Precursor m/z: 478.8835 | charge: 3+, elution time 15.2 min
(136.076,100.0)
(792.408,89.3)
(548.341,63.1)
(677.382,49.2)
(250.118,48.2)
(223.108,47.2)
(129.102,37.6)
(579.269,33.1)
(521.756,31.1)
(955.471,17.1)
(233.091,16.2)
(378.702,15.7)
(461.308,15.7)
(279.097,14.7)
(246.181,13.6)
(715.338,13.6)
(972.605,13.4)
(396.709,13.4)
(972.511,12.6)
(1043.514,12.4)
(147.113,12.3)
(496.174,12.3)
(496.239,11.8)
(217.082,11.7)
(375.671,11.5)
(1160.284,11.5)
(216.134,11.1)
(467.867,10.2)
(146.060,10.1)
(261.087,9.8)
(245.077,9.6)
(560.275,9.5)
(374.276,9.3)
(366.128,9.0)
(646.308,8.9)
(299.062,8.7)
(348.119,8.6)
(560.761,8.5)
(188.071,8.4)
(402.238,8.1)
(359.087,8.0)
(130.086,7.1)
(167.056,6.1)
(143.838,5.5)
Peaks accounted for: {"147.11": "y1 +K", "246.18": "y2 +V", "374.28": "y3 +K", "461.31": "y4 +S", "548.34": "y5 +S", "677.38": "y6 +E", "792.41": "y7 +D", "396.71": "y7(2+)", "955.47": "y8 +Y", "521.76": "y9(2+) +S", "579.27": "y10(2+) +D", "129.10": "y1-18", "130.09": "y1-17", "261.09": "b2-17", "250.12": "a2", "216.13": "internal SK", "217.08": "internal ES", "245.08": "internal DE", "279.10": "internal YD", "348.12": "internal YDS-18", "366.13": "internal YDS", "136.08": "Y immonium"}
Plausible peptides:
  NYDSYDESSKVK: 99%
Molecular formula: C61H91N15O25 | Calculated monoisotopic mass: 1433.6311 Da | Bond coverage: 10 of 11 | Neutral mass: 1433.629 Da | Residues the ladder does not order: N1-Y2

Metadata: Material from Spironucleus salmonicida was analysed. The study looks at the endocytic system of Giardia lamblia and related metamonads, including clathrin heavy chain (CHC) and light chain across lineages. For Spironucleus salmonicida, HA-tagged CHC interactors were identified by native (non-cross-linked) co-immunoprecipitation, with co-IPs from non-transgenic wild-type parasites as controls. Recorded for this sample: extract: native anti-HA co-immunoprecipitation eluate. Proteins were subjected to digestion with trypsin. Instrument | Orbitrap Fusion Lumos.